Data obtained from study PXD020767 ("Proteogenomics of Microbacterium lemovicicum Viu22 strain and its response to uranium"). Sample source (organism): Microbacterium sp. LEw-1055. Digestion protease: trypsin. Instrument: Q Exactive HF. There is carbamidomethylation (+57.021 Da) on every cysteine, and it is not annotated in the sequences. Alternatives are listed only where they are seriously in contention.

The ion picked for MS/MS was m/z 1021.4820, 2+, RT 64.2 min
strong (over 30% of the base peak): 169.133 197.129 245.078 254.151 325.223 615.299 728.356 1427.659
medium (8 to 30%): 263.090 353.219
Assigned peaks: 615.299 [y(6)] | 728.356 [b(7)] | 254.151 [int(GVP)] | 169.133 [int(VP-CO)] | 197.129 [int(VP)] | 1427.659 [b(14)] | 245.078 [y(2)-H2O] | 263.090 [y(2)] | 353.219 [int(VPVG)]
Peptide call: KAEQDGVPDTESAVPVGVED
Match confidence: 0.60
Observed mass: 2040.949 Da